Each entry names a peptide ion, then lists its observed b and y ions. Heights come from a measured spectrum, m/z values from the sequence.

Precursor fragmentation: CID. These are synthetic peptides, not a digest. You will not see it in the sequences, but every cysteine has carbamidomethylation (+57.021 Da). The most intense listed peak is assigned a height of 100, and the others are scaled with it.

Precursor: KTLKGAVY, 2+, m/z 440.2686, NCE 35
182.0812	58	y1
230.1499	4	b2
269.1552	2	y5 2+
281.1496	14	y2
300.1974	1	b6 2+
325.6972	24	y6 2+
343.2340	13	b3
349.7316	42	b7 2+
376.2211	4	y7 2+
409.2082	11	y4
471.3289	17	b4
528.3504	3	b5
537.3031	11	y5
599.3875	13	b6
650.3872	43	y6
698.4559	73	b7
751.4349	100	y7

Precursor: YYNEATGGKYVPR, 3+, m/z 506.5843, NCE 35
327.1339	7	b2
388.7243	1	y7 2+
439.2481	2	y8 2+
441.1768	1	b3
474.7667	4	y9 2+
534.3035	1	y4
539.2880	9	y10 2+
596.3094	100	y11 2+
662.3984	2	y5
677.8411	12	y12 2+

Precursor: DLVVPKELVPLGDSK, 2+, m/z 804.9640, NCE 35
229.1183	2	b2
234.1448	2	y2
328.1867	18	b3
406.1932	3	y4
427.2551	4	b4
543.3137	3	y10 2+
591.8401	32	y11 2+
602.3710	1	b11 2+
616.3301	46	y6
641.3743	21	y12 2+
690.9085	6	y13 2+
715.3985	8	y7
747.4505	15	y14 2+
781.4454	3	b7
828.4825	6	y8
894.5295	3	b8
957.5251	11	y9
993.5979	13	b9
1085.6201	4	y10
1182.6729	100	y11
1203.7347	1	b11
1281.7413	8	y12
1375.7832	10	b13

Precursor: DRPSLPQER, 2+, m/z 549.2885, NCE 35
175.1190	2	y1
272.1353	5	b2
413.7245	3	y7 2+
462.2327	2	b8 2+
491.7751	100	y8 2+
529.2729	5	y4
569.3042	4	b5
642.3569	1	y5
729.3890	2	y6
794.4155	2	b7
826.4418	23	y7
923.4581	6	b8